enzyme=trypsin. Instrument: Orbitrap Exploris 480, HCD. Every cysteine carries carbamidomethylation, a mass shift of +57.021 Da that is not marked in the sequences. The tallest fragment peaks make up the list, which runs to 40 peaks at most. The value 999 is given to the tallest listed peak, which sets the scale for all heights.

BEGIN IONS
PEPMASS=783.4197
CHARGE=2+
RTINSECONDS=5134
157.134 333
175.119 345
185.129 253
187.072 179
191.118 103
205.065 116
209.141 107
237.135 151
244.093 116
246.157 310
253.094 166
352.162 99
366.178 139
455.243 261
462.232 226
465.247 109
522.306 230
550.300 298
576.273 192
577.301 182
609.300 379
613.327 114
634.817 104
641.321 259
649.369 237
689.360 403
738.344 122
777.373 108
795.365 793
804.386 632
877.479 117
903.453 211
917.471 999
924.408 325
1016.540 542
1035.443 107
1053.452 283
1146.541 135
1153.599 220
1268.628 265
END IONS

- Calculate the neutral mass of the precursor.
  Neutral mass = 2 × (m/z − 1.00728) = 1564.825 Da.

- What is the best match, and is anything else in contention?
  {"AIIDHVLDISGQER": "almost certain"}

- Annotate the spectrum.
  917.471: y8+
804.386: y7+
1016.540: y9+
689.360: y6+
175.119: y1+
157.134: a2+
550.300: b5+
1268.628: y11+
185.129: b2+
649.369: b6+
522.306: a5+
1153.599: y10+
576.273: y5+
577.301: y10++
253.094: int(DH)
237.135: int(HV)
366.178: int(IDH)
877.479: b8+
465.247: int(IDHV)
209.141: int(HV-CO)
634.817: y11++
352.162: int(DHV)

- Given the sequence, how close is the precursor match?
  Since the calculated m/z is 783.4177, the error works out to +2.5 ppm.

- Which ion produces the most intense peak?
  m/z 917.471 is labelled y8+, which refers to the last 8 residues (LDISGQER), charge 1+.